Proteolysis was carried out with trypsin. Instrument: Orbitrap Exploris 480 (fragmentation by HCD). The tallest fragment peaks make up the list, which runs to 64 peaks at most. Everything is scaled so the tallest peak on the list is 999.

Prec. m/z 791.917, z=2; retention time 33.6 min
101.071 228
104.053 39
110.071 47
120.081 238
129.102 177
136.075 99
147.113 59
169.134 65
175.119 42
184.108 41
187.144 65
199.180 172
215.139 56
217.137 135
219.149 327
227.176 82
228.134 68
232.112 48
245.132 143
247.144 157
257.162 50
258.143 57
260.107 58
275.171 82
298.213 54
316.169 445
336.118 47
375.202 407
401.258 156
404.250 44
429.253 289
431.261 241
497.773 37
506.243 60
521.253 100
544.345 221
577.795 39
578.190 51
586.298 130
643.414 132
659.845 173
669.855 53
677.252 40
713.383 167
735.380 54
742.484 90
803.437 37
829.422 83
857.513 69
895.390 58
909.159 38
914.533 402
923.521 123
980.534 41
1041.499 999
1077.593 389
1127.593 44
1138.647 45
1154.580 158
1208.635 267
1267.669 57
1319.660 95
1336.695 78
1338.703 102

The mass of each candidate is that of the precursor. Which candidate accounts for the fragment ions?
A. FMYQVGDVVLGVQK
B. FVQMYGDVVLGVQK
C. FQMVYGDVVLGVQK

FVQMYGDVVLGVQK, choice B. Number of matched b and y ions: 9 for A, 14 for B and 11 for C.

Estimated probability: 99%
Peak labels: 101.071 is imm. Q; 104.053 is imm. M; 120.081 is imm. F; 129.102 is y1-H2O; 136.075 is imm. Y; 147.113 is y1; 219.149 is a2; 228.134 is internal VQ; 232.112 is internal QM-CO; 247.144 is b2; 257.162 is y2-H2O; 258.143 is y2-NH3; 260.107 is internal QM; 275.171 is y2; 336.118 is internal YGD; 375.202 is b3; 431.261 is y4; 506.243 is b4; 544.345 is y5; 643.414 is y6; 659.845 is y12-H2O++; 742.484 is y7; 857.513 is y8; 914.533 is y9; 1077.593 is y10; 1208.635 is y11; 1319.660 is y12-NH3; 1336.695 is y12
Looks chimeric with: IITLFGGLDQKGMPTNKLVSKPLPPDLGSK, 4+, precursor 791.95. Ions: 227.176 is b2; 404.250 is y4; 713.383 is y7; 923.521 is y9; 1138.647 is y11